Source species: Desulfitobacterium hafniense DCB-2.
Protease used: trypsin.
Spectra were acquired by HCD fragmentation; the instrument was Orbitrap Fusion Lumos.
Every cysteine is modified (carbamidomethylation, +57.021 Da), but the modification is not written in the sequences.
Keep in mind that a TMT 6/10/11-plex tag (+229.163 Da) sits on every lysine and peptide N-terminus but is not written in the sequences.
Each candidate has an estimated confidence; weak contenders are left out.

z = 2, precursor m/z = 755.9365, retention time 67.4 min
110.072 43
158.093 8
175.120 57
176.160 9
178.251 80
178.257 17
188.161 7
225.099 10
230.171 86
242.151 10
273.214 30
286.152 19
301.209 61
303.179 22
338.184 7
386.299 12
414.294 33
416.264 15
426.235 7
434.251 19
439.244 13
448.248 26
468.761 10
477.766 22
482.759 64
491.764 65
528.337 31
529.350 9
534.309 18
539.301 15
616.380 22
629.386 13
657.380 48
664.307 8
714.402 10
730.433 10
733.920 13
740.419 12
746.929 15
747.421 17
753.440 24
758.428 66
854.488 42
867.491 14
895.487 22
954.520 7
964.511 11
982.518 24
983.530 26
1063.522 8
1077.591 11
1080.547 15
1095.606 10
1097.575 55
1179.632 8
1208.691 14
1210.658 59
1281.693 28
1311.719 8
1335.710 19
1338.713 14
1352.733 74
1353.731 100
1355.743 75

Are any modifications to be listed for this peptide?
No modification to report.

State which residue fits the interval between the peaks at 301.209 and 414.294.
The separation is 113.085, consistent with leucine or isoleucine (L/I) at residue mass 113.084.

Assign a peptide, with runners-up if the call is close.
ALNETHSILQR (confidence 99%)

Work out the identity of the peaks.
{"y1": 175.120, "y2": 303.179, "y3": 416.264, "y4": 529.350, "y5": 616.380, "y6": 753.440, "y7": 854.488, "y8": 983.530, "y9": 1097.575, "y10": 1210.658, "b1": 301.209, "b2": 414.294, "b3": 528.337, "b4": 657.380, "b5": 758.428, "b6": 895.487, "b6²⁺": 448.248, "b7": 982.518, "b7²⁺": 491.764, "b8": 1095.606, "b9": 1208.691, "y1-NH3": 158.093, "y2-NH3": 286.152, "y9-NH3": 1080.547, "b5-H2O": 740.419, "b6-H2O²⁺": 439.244, "b7-H2O": 964.511, "b7-H2O²⁺": 482.759, "b8-H2O": 1077.591, "b8-H2O²⁺": 539.301, "a1": 273.214, "a2": 386.299, "a4": 629.386, "a5": 730.433, "a6": 867.491, "a7": 954.520, "precursor-H2O²⁺": 746.929, "precursor-NH3²⁺": 747.421, "internal HS": 225.099, "internal LQ": 242.151, "internal HSI": 338.184, "imm(H)": 110.072, "tag ion": 230.171}

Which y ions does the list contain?
y1, y2, y3, y4, y5, y6, y7, y8, y9 and y10.